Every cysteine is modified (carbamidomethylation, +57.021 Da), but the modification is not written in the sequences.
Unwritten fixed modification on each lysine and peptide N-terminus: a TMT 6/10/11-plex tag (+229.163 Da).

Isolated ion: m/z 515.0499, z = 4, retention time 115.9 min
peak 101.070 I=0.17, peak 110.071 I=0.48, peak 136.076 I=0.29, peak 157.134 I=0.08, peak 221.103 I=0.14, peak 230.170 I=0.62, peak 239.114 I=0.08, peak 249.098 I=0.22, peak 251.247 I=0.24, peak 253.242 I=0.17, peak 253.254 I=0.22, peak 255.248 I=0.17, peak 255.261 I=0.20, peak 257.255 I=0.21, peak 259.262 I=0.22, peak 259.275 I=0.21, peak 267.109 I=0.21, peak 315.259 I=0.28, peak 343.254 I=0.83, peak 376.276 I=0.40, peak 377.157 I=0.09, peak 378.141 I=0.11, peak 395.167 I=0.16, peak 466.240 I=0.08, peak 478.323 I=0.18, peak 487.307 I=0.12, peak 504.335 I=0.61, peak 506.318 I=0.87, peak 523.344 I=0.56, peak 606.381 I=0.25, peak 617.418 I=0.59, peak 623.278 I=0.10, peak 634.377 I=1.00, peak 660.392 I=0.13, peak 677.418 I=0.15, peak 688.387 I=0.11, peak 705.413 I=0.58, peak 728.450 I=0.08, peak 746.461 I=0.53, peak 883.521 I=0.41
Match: LYQAIVEQHEIQK 0.99
Modified residues: only the fixed ones | Mass error: -0.9 ppm | Intensity explained: 77% | From protein: Uncharacterized protein (MGAL_10B060635, A0A8B6GB76) | Position in protein: 176-188 | Precursor neutral mass: 2056.170 Da | Order not shown by the fragments: I5-Q8
Matched peaks:
376.276: y1
504.335: y2
617.418: y3
746.461: y4
883.521: y5
343.254: b1
506.318: b2
634.377: b3
705.413: b4
487.307: y2-17
728.450: y4-18
688.387: b4-17
315.259: a1
478.323: a2
606.381: a3
677.418: a4
239.114: int. HE-28
249.098: int. HE-18
267.109: int. HE
377.157: int. EQH-18
395.167: int. EQH
101.070: imm Q
110.071: imm H
136.076: imm Y
230.170: intact tag

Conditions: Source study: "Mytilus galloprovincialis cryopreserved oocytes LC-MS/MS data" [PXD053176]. Species: Mytilus galloprovincialis. The sample: material: oocytes; multiplexed conditions: seawater control, DMSO 1.5 M, ethylene glycol 1.5 M, each cryoprotectant with flash freezing or monitored slow freezing; fraction: 4. The enzyme used for digestion was trypsin. The instrument used was LTQ Orbitrap Elite.